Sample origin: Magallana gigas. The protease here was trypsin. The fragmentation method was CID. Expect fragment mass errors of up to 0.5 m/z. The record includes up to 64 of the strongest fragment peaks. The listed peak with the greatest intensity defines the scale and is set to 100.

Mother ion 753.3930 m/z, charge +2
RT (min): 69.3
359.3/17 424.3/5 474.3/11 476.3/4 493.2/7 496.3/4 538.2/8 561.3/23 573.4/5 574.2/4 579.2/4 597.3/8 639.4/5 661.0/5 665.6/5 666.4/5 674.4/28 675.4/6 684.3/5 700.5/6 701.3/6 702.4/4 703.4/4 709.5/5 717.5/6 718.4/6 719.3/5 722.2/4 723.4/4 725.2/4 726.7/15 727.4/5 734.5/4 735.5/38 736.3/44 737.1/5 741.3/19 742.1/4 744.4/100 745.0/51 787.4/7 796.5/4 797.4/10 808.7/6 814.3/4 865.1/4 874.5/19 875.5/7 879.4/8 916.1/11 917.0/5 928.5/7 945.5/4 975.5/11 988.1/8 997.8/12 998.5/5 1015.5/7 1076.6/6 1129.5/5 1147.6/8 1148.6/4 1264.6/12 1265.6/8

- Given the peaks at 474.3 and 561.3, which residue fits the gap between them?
  Taking the difference yields 87.0, in agreement with serine (S), residue mass 87.0.

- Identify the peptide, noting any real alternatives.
  1) QLSTTTSILSDPSR	99%

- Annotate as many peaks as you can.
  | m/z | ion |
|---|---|
| 359.3 | y3 |
| 474.3 | y4 |
| 561.3 | y5 |
| 674.4 | y6 |
| 675.4 | y6 13C |
| 701.3 | b7-H2O |
| 719.3 | b7 |
| 744.4 | parent-H2O^2 |
| 787.4 | y7 |
| 874.5 | y8 |
| 875.5 | y8 13C |
| 928.5 | b9-NH3 |
| 945.5 | b9 |
| 975.5 | y9 |
| 1015.5 | b10-NH3 |
| 1076.6 | y10 |
| 1129.5 | b11-H2O |
| 1147.6 | b11 |
| 1148.6 | b11 13C |
| 1264.6 | y12 |
| 1265.6 | y12 13C |

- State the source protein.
  BHLH domain-containing protein (A0A8W8K8M1), residues 886 to 899; number of other genes with the same peptide: 1.